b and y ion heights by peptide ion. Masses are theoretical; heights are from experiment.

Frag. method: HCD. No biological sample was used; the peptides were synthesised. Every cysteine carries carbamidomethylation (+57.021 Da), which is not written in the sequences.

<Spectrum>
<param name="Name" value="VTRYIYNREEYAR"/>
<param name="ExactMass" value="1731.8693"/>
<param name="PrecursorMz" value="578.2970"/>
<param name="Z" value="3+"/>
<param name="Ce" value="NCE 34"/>
<peak_mz>688.833 175.119 662.836 667.305 409.219 779.886 607.302 538.262 633.372 744.367 550.760 357.224 796.435 520.288 533.793 598.315 201.123 246.156 766.884 910.478 412.206 469.228 823.406 317.190 260.648</peak_mz>
<abundance>999 895 874 464 441 421 388 387 383 358 309 209 185 184 181 152 147 109 106 100 82 69 19 17 14</abundance>
<annotation>"y10++" "y1" "b10++" "y5" "y3" "b12++" "y9++" "y4" "b5" "b11++" "y8++" "b3" "b6" "b4" "b8++" "b9++" "b2" "y2" "y11++" "b7" "y6++" "y7++" "y6" "b5++" "b4++"</annotation>
</Spectrum>

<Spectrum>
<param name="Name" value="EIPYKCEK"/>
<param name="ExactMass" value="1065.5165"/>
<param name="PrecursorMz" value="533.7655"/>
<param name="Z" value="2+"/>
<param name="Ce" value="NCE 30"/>
<peak_mz>412.702 824.397 243.134 727.344 564.281 436.186 147.113 469.244 364.176</peak_mz>
<abundance>999 463 91 59 48 38 35 33 11</abundance>
<annotation>"y6++" "y6" "b2" "y5" "y4" "y3" "y1" "y7++" "y5++"</annotation>
</Spectrum>

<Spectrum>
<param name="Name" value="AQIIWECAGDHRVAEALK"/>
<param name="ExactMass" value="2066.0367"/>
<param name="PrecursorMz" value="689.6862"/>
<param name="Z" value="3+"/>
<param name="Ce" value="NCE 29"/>
<peak_mz>821.394 200.103 877.936 934.478 313.187 728.354 147.113 663.833 923.542 462.275 331.234 904.431 426.271 583.817 260.197</peak_mz>
<abundance>999 859 573 545 391 250 211 178 150 77 62 56 54 43 40</abundance>
<annotation>"y14++" "b2" "y15++" "y16++" "b3" "y13++" "y1" "y12++" "y8" "y8++" "y3" "b16++" "b4" "y11++" "y2"</annotation>
</Spectrum>

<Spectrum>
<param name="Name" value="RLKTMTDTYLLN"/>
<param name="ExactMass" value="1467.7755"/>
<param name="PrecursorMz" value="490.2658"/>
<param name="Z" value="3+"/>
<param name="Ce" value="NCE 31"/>
<peak_mz>133.061 555.784 246.145 474.253 612.326 1110.561 846.450 1223.645 522.292 947.498 423.729 270.192 731.423 398.287 499.335 630.376</peak_mz>
<abundance>999 326 138 120 101 95 92 72 71 39 37 25 24 20 20 17</abundance>
<annotation>"y1" "b9++" "y2" "b8++" "b10++" "b9" "b7" "b10" "y4" "b8" "b7++" "b2" "b6" "b3" "b4" "b5"</annotation>
</Spectrum>

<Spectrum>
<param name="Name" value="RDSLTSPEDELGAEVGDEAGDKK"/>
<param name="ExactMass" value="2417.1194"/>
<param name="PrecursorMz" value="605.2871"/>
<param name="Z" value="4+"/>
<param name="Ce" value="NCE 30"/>
<peak_mz>660.331 586.939 819.384 588.281 879.905 573.299 472.251 766.857 275.208 644.823 831.379 918.453 647.336 147.113 459.730 1130.496 1175.554 359.167 518.293 709.344 1047.495 762.363 923.421 501.230 1288.638 410.196 615.950 559.770 430.217 524.251 447.256</peak_mz>
<abundance>999 945 618 611 558 451 394 341 248 227 221 209 187 180 140 140 139 137 128 120 120 112 95 76 74 65 59 59 54 48 47</abundance>
<annotation>"b6" "y17+++" "y8" "y12++" "y17++" "b5" "b4" "y15++" "y2" "y13++" "y16++" "y9" "y6" "y1" "y9++" "b10" "y12" "b3" "y5" "y14++" "y10" "y7" "y18++" "b9++" "y13" "y8++" "y18+++" "y11++" "y13+++" "y10++" "y4"</annotation>
</Spectrum>